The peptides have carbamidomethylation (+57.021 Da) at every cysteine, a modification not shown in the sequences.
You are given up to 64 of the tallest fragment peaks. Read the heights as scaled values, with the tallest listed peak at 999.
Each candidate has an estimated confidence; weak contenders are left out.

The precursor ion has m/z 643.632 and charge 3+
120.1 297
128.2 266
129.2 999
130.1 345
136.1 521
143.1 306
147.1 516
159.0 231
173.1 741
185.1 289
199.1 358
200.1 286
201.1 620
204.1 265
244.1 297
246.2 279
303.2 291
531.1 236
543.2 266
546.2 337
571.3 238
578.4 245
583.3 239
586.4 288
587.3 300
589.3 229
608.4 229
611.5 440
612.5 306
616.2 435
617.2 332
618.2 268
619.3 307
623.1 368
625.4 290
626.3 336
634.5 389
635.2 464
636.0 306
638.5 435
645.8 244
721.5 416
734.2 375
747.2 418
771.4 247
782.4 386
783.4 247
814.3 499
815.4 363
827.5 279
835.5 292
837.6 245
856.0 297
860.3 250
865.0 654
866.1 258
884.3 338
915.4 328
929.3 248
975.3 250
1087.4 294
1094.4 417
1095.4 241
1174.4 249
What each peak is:
ion	m/z
y1 +K	147.1
y2 +V	246.2
y5 +DEE	619.3
y6 +Y	782.4
y9 +PNT	1094.4
y12++ +KDE	734.2
y14++ +FD	865.0
y15++ +T	915.4
b2 +VT	201.1
b7	835.5
y14-H2O++	856.0
a2	173.1
imm. F	120.1
imm. Y	136.1
y6 isotope	783.4
y9 isotope	1095.4
Matches: {"VTFDKDEPNTYDEEVK": "99%"}
PTMs: none
Calculated monoisotopic mass: 1927.8687 Da
Bonds covered: 8 of 15
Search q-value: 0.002
Precursor neutral mass: 1927.874 Da
Order not fixed by the main ion series: F3-D4, K5-E7, P8-T10, D12-E14

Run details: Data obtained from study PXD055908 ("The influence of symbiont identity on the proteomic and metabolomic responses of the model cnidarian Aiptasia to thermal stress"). Species: Exaiptasia diaphana. Recorded for this sample: material: host tissue fraction (symbionts removed). Digest: trypsin. Data were collected with HCD fragmentation on Orbitrap Fusion Lumos. Low-resolution MS/MS; allow 0.5 m/z on fragment masses.